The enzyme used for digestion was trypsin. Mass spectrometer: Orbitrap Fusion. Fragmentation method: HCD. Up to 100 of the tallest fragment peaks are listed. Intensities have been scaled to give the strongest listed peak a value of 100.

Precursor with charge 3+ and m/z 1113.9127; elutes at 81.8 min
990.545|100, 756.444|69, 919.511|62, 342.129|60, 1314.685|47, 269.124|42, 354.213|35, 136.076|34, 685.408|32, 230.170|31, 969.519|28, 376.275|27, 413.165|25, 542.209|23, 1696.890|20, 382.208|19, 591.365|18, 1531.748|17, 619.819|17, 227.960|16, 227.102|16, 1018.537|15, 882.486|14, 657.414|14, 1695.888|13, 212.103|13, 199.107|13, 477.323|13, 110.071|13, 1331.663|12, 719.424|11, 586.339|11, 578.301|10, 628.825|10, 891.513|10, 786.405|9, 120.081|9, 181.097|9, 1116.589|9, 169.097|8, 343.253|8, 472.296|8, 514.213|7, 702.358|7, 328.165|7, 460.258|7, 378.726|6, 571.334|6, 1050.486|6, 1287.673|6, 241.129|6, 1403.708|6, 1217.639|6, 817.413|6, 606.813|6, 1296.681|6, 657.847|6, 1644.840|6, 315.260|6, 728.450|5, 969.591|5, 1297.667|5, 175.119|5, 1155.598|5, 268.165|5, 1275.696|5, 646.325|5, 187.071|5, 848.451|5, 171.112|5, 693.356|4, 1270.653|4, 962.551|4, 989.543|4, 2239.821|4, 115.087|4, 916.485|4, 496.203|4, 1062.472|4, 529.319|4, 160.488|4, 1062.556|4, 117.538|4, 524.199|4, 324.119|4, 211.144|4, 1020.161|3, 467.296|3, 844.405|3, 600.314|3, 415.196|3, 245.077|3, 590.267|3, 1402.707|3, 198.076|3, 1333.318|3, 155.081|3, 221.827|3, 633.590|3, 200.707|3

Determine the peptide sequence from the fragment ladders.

Precursor m/z 1113.9127 at 3+ works out to 3338.716 Da neutral mass.

y series read C-terminus first; origin at water plus a proton (19.018):
y1 376.275: +357.257 = K(+229.16)
y2 477.323: +101.048 = T
y3 591.365: +114.042 = N
y4 719.424: +128.059 = Q
y5 882.486: +163.062 = Y
y6 969.519: +87.033 = S
y7 1116.589: +147.070 = F
y8 1217.639: +101.050 = T
y9 1314.685: +97.046 = P
y(n) 1695.888: +381.203 = residues not identified by this step
Subtracting the last y ion from MH+: 1643.84 = residues not identified by this step

Start at 1.007 (a proton) and follow the b series from the N-terminus:
b1 343.253: +342.246 = L/I with the terminal +229.16
b2 472.296: +129.043 = E
b3 529.319: +57.023 = G
b4 586.339: +57.020 = G
b5 685.408: +99.069 = V
b6 756.444: +71.036 = A
b7 919.511: +163.067 = Y
b8 990.545: +71.034 = A
b(n) 1331.663: +341.118 = residues not identified by this step
b(n) 1402.707: +71.044 = A
b(n) 1531.748: +129.041 = E
b(n) 1644.840: +113.092 = L/I

These singly charged ions give only part of the sequence: [TMT6plex]-LEGGVAYA[gap 341.118]AEL[gap 381.203]PTFSYQNTK[TMT6plex]. I and L are not distinguished.

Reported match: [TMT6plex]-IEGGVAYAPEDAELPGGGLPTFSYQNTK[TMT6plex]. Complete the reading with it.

Gap 341.118 -> PED (341.122)
Gap 381.203 -> PGGGL (381.201)
The peptide's calculated mass is 3338.708 Da.

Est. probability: 99%
Annotated peaks: imm. F = 120.08 | imm. Y = 136.08 | int PG = 155.08 | int AP = 169.10 | int VA = 171.11 | int PT-H2O = 181.10 | int EG = 187.07 | int PT = 199.11 | int LP = 211.14 | int PGG = 212.10 | int PE = 227.10 | whole tag = 230.17 | int ED = 245.08 | int LPG = 268.17 | int PGGG = 269.12 | a1 = 315.26 | int PED-H2O = 324.12 | int PED = 342.13 | b1 = 343.25 | y1 = 376.28 | int PGGGL = 382.21 | int APED = 413.17 | b2 = 472.30 | y2 = 477.32 | b3 = 529.32 | int PEDAE = 542.21 | b4 = 586.34 | y3 = 591.37 | y8-H2O 2+ = 600.31 | a5 = 657.41 | y9 2+ = 657.85 | b5 = 685.41 | y4 = 719.42 | a6 = 728.45 | b6 = 756.44 | y14 2+ = 848.45 | y5 = 882.49 | a7 = 891.51 | b7 = 919.51 | a8 = 962.55 | y6 = 969.52 | b8 = 990.55 | y7 = 1116.59 | y8 = 1217.64 | y9-H2O = 1296.68 | y9-NH3 = 1297.67 | y9 = 1314.69 | b11 = 1331.66 | b12 = 1402.71 | b13 = 1531.75 | b14 = 1644.84 | y14 = 1695.89 | y14 13C = 1696.89